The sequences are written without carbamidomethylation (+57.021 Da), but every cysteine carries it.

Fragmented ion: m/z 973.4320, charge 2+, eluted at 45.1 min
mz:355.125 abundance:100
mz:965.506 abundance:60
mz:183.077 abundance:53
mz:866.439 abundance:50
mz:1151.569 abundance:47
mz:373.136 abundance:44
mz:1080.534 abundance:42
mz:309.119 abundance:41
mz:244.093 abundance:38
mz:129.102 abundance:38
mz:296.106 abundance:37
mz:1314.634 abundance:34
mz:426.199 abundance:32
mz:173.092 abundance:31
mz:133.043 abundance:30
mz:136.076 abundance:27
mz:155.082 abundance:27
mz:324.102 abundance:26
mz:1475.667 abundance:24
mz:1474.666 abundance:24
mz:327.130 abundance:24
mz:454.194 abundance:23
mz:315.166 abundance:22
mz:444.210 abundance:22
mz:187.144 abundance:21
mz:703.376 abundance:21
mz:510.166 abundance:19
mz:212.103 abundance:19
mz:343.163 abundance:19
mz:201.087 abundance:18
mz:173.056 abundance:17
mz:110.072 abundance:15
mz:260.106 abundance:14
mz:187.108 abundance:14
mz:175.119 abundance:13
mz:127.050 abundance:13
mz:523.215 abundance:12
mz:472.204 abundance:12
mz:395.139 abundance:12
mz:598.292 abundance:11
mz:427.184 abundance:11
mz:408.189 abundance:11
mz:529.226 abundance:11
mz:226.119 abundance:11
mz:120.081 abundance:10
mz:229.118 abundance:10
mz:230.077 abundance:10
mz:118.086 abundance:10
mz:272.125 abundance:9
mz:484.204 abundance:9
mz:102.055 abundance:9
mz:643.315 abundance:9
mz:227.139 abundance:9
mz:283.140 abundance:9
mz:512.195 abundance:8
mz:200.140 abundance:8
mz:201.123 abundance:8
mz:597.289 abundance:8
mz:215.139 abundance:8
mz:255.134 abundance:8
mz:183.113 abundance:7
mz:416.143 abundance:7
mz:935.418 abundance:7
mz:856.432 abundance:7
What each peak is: 118.086 y1, 703.376 y7, 866.439 y8, 965.506 y9, 1080.534 y10, 1151.569 y11, 1314.634 y12, 1474.666 y13, 201.087 b2, 373.136 b4, 472.204 b5, 183.077 b2-H2O, 355.125 b4-H2O, 454.194 b5-H2O, 102.055 a1, 173.092 a2, 444.210 a5, 173.056 internal-GD, 244.093 internal-AGD, 260.106 internal-VC, 272.125 internal-GDV, 296.106 internal-CY-CO, 315.166 internal-GTGV, 324.102 internal-CY, 343.163 internal-AGDV, 395.139 internal-CYA, 510.166 internal-CYAD, 133.043 C(cam) immonium, 136.076 Y immonium, 1475.667 y13 isotope
Best match: EAGDVCYADVYRDGTGVV
Est. probability: 0.99
Cleavages seen: 10 of 17
Protein: Serine/arginine-rich splicing factor 1 (SRSF1, Q07955)
Protein's organism: Homo sapiens
Neutral mass: 1944.849 Da
Order not fixed by the main ion series: E1-A2, G3-D4, R12-V17

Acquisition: The sample originates from Homo sapiens. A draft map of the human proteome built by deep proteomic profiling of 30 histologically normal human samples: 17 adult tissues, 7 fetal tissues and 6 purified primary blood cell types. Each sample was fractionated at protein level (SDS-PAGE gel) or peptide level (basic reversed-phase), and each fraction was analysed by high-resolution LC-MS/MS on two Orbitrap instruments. Recorded for this sample: clinical group: histologically normal; time: adult; material: B cells; extract: basic reversed-phase peptide fractionation; method: basic reversed-phase fractionation, LTQ Orbitrap Velos; fraction: 17. How were the ions fragmented? By HCD.